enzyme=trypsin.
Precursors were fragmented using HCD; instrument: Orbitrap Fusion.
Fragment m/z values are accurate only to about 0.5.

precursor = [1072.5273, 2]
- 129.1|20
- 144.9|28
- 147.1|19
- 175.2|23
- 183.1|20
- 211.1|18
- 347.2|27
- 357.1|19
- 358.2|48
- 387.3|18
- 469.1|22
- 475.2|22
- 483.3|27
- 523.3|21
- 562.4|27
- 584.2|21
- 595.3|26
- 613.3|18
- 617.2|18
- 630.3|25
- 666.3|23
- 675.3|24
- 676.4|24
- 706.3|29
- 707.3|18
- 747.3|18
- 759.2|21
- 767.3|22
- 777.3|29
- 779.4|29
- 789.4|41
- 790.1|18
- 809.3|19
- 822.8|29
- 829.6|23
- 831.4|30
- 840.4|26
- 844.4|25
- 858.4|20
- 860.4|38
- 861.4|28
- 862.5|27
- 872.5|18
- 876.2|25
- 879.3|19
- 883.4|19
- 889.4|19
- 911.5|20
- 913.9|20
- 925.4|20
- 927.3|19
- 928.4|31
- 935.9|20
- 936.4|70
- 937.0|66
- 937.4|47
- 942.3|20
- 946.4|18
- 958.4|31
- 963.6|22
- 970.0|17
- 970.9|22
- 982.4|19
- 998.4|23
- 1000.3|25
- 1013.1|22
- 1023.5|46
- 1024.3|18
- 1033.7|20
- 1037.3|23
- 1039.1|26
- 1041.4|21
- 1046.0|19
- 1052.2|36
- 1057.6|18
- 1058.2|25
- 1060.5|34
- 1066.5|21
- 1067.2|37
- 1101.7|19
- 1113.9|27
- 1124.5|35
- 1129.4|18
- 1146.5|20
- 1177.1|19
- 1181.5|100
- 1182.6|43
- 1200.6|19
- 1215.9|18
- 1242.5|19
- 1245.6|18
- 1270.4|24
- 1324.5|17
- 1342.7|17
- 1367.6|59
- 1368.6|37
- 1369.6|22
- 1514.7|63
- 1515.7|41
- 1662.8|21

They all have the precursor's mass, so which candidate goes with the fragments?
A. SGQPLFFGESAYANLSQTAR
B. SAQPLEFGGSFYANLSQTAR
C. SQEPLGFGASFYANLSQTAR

(A)

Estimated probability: 0.99
Peak labels: y11 = 1181.5 | y17++ = 936.4 | y14 = 1514.7 | y13 = 1367.6 | y9 = 1023.5 | y11 isotope = 1182.6 | y7 = 789.4 | y14 isotope = 1515.7 | y8 = 860.4 | y13 isotope = 1368.6 | y15++ = 831.4 | b7 = 777.3 | b2 = 144.9 | y5 = 562.4 | b5 = 483.3 | y3 = 347.2 | b6 = 630.3 | y6 = 675.3 | y1 = 175.2 | y4 = 475.2 | y9 isotope = 1024.3 | b6-NH3 = 613.3 | b9-NH3 = 946.4